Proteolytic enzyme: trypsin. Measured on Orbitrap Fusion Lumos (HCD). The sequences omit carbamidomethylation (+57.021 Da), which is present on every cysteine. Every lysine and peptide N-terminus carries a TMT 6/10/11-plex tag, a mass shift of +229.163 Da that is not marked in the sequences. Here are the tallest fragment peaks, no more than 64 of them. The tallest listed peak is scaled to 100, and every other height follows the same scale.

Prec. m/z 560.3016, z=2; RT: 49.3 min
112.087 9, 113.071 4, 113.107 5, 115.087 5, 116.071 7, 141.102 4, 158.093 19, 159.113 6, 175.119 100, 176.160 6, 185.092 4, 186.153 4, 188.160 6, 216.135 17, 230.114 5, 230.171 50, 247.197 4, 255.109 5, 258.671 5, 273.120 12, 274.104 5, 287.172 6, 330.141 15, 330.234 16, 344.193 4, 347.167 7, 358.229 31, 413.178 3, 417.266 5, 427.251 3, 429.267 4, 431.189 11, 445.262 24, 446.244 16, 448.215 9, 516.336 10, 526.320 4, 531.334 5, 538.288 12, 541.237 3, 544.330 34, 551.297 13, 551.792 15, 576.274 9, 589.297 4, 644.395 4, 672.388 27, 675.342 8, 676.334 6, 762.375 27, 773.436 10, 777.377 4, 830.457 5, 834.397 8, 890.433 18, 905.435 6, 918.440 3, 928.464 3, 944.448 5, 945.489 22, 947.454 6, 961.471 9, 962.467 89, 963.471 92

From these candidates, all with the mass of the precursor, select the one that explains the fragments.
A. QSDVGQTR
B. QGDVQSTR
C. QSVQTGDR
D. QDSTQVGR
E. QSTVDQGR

The answer is C. Ion matches (b and y): 6 for A, 4 for B, 13 for C, 4 for D and 6 for E.

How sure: 99%
Ions assigned: 175.119 (y1) | 230.171 (cleaved tag) | 544.330 (b3) | 358.229 (b1) | 672.388 (b4) | 762.375 (y7) | 445.262 (b2) | 945.489 (b7) | 158.093 (y1-NH3) | 330.234 (a1) | 551.792 (precursor-NH3++) | 330.141 (y3-NH3) | 551.297 (precursor-H2O++) | 273.120 (y2-NH3) | 431.189 (y4-NH3) | 516.336 (a3) | 773.436 (b5) | 576.274 (y5) | 112.087 (immonium R-NH3) | 448.215 (y4) | 675.342 (y6) | 347.167 (y3) | 830.457 (b6) | 274.104 (internal-TGD) | 230.114 (internal-QT) | 417.266 (a2) | 526.320 (b3-H2O) | 644.395 (a4) | 928.464 (b7-NH3) | 427.251 (b2-H2O)